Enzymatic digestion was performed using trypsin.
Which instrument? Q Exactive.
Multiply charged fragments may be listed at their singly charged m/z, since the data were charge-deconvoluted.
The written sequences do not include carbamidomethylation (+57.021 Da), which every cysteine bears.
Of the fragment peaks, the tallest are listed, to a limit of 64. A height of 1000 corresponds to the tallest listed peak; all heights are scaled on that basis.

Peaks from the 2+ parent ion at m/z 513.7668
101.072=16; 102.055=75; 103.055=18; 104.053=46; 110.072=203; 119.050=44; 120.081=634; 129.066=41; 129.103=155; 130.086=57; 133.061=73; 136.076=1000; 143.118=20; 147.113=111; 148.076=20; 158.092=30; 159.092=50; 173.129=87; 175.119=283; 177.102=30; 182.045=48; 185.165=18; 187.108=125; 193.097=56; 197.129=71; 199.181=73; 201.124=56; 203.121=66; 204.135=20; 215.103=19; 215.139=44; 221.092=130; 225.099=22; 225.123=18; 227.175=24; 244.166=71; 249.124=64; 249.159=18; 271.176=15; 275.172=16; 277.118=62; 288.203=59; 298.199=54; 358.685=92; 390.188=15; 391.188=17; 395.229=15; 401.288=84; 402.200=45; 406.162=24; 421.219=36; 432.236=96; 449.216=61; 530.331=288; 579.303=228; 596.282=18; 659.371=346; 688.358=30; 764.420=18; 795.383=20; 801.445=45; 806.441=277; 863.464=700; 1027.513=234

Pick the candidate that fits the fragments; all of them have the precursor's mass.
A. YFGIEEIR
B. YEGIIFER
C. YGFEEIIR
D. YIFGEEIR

C = YGFEEIIR.

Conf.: 99%
Fragment matches: 102.055 is imm(E), 120.081 is imm(F), 136.076 is imm(Y), 158.092 is y1-NH3, 175.119 is y1, 193.097 is a2, 199.181 is internal II-CO, 221.092 is b2, 227.175 is internal II, 249.124 is internal FE-CO, 271.176 is y2-NH3, 277.118 is internal FE, 288.203 is y2, 401.288 is y3, 406.162 is internal FEE, 432.236 is y7^2, 530.331 is y4, 659.371 is y5, 806.441 is y6, 863.464 is y7